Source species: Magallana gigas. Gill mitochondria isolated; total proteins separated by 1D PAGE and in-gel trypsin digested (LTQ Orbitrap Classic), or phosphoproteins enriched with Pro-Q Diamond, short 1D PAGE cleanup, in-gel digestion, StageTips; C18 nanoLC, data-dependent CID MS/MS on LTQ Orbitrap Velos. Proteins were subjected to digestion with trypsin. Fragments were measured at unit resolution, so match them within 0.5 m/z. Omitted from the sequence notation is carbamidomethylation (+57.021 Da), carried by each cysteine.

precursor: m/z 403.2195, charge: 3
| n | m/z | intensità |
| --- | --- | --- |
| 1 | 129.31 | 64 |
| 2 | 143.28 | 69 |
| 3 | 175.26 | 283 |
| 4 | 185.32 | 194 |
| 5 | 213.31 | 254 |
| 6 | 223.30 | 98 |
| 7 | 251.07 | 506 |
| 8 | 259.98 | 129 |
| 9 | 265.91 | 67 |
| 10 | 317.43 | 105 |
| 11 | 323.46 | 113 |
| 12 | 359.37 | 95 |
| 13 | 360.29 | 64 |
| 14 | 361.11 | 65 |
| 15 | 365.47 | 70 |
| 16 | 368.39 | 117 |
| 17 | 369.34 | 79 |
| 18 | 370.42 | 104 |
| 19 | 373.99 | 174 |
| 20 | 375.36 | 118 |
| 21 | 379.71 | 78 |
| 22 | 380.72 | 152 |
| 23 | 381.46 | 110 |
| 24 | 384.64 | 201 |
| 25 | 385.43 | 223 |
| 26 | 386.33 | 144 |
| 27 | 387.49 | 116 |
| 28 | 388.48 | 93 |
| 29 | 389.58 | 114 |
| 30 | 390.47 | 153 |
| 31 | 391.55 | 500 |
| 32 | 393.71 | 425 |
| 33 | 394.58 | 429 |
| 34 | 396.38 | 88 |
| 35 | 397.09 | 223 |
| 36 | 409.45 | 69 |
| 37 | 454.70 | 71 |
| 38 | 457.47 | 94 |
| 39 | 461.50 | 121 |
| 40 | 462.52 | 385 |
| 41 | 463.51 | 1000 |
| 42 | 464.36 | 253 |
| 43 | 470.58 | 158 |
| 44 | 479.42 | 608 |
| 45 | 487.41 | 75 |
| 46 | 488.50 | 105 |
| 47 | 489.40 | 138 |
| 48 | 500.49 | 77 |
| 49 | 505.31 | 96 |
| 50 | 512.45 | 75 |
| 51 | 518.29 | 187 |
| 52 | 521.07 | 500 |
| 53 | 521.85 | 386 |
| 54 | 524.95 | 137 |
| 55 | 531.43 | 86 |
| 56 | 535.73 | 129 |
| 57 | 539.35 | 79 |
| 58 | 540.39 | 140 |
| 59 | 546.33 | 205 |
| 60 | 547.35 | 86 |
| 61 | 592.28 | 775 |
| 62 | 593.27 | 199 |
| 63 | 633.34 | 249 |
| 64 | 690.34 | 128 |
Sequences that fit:
1) HLPNLDEKNK [99%]
Chemical formula: C52H86N16O17; Theoretical neutral mass: 1206.6357 Da; Precursor error: +0.8 ppm; Bonds covered: 6 of 9; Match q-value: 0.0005; Residues the ladder does not order: P3-N4, E7-N9
What each peak is: b2+ at 251.07, y5++ at 317.43, y6++ at 373.99, y8++ at 479.42, y4+ at 518.29, b9++ at 531.43, y9++ at 535.73, y5+ at 633.34, b6+ at 690.34